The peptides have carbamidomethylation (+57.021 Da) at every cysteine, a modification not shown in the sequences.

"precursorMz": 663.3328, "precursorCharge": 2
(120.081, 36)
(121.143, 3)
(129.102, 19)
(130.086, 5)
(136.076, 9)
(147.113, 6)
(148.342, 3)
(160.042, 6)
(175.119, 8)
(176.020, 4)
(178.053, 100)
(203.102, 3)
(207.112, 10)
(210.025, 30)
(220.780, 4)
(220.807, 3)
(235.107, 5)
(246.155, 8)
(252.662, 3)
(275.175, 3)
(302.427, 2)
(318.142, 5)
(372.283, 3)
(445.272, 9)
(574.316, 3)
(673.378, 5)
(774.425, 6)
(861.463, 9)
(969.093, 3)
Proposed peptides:
  FSTESTVEGLQK	99%
Mods: none; Chemical formula: C57H92N14O22; Error: -0.0 ppm; Share of listed intensity explained: 38%
Fragment matches: 120.081 = imm(F) | 129.102 = y1-H2O | 130.086 = y1-NH3 | 147.113 = y1 | 207.112 = a2 | 235.107 = b2 | 275.175 = y2 | 318.142 = b3-H2O | 445.272 = y4 | 574.316 = y5 | 673.378 = y6 | 774.425 = y7 | 861.463 = y8

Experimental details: Protein digestion was performed with trypsin. Instrument | Orbitrap Fusion. Multiply charged fragments may be listed at their singly charged m/z, since the data were charge-deconvoluted.